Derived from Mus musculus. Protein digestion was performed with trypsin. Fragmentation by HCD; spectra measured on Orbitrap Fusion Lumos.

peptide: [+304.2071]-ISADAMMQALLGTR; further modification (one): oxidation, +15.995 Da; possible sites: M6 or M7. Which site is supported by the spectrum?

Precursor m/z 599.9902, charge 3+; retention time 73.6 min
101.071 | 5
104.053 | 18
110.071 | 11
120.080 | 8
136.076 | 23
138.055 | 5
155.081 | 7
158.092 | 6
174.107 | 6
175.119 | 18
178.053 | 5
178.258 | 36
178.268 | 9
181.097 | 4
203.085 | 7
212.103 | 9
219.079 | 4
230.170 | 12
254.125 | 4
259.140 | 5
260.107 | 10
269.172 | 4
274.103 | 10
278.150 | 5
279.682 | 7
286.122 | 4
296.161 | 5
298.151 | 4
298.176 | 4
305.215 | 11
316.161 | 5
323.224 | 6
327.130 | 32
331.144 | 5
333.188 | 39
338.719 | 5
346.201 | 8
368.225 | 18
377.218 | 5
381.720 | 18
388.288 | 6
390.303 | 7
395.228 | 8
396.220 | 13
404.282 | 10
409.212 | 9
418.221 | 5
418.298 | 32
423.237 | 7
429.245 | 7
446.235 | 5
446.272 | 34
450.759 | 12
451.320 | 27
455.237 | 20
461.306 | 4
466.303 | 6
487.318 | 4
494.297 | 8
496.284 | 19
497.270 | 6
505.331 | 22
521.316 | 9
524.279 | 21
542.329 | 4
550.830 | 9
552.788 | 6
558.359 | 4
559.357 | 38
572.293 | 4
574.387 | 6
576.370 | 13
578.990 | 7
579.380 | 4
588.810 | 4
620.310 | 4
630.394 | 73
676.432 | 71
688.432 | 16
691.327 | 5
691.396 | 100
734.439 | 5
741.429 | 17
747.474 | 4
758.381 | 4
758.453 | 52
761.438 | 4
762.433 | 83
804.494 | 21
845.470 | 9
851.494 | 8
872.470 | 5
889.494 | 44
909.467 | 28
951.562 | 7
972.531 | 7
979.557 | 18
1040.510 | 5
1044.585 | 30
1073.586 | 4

The peptide is [+304.2071]-ISADAM[+15.9949]MQALLGTR; the site is M6. Modification at M6 explains y8 at 889.494 and b6 at 909.467; modification at M7 does not.

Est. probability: 0.99
Assignments: immonium Q 101.07; immonium M 104.05; y1-NH3 158.09; y1 175.12; internal AM[+15.9949] 219.08; y2-NH3 259.14; internal MQ 260.11; internal SAD 274.10; cleaved tag 305.22; y3-NH3 316.16; internal MQA 331.14; y3 333.19; a1 390.30; b1 418.30; y4-NH3 429.25; y4 446.27; b2-H2O 487.32; b2 505.33; y5-NH3 542.33; b3-H2O 558.36; y5 559.36; b3 576.37; y6 630.39; b4 691.40; a5 734.44; y7-NH3 741.43; y7 758.45; b5 762.43; b6-CH4SO 845.47; y8-NH3 872.47; y8 889.49; b6 909.47; y9-CH4SO 972.53; b7 1040.51